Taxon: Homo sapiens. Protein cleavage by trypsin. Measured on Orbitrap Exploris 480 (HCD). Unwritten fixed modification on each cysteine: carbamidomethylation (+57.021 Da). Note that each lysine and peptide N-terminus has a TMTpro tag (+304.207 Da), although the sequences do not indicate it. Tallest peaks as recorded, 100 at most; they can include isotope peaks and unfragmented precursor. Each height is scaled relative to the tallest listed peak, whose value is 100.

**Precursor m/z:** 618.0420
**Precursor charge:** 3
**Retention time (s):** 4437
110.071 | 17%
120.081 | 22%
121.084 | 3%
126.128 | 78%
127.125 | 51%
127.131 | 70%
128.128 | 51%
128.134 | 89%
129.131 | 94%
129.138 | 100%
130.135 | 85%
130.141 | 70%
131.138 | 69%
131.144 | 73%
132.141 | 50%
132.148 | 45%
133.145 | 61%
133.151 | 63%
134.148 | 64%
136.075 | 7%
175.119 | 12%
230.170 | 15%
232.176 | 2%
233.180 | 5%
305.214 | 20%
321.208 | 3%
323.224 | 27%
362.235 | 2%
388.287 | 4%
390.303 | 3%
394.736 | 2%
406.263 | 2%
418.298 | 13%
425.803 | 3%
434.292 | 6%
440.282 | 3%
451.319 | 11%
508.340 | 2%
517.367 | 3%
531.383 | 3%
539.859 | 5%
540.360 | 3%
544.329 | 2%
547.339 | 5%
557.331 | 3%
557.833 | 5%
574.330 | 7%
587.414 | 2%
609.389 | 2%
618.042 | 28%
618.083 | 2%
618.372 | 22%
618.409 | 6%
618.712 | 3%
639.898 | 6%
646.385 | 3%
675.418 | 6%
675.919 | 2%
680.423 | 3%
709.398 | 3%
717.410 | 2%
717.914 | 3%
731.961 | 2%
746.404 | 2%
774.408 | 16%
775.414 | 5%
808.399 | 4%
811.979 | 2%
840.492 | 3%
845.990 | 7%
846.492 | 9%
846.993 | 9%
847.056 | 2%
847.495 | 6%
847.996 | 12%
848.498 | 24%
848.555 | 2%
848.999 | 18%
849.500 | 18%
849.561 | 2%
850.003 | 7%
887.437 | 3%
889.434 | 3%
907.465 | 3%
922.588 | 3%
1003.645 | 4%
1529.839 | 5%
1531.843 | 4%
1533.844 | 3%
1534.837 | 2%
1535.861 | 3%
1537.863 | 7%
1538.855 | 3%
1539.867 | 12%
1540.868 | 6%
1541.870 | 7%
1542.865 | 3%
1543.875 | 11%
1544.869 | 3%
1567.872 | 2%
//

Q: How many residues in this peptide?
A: 11 amino acid residues.

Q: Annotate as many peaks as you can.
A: [(175.119, "y_1+"), (574.330, "y_5+"), (774.408, "y_7+"), (889.434, "y_8+"), (717.914, "y_10++"), (418.298, "b_1+"), (531.383, "b_2+"), (539.859, "b_4++"), (639.898, "b_6++"), (675.418, "b_7++"), (731.961, "b_8++"), (709.398, "y_10-NH3++"), (390.303, "a_1+"), (618.042, "precursor+++"), (305.214, "cleaved tag"), (126.128, "reporter ion"), (127.125, "reporter ion"), (127.131, "reporter ion"), (128.128, "reporter ion"), (128.134, "reporter ion"), (129.131, "reporter ion"), (129.138, "reporter ion"), (130.135, "reporter ion"), (130.141, "reporter ion"), (131.138, "reporter ion"), (131.144, "reporter ion"), (132.141, "reporter ion"), (132.148, "reporter ion"), (133.145, "reporter ion"), (133.151, "reporter ion"), (134.148, "reporter ion"), (540.360, "b_4++ iso1"), (618.372, "precursor+++ iso1"), (618.712, "precursor+++ iso2"), (675.919, "b_7++ iso1"), (775.414, "y_7+ iso1")]

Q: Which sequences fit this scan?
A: LLKDAEALSQR
ID confidence: 99%

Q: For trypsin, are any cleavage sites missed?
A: Cleavage was missed after K3, for a total of 1.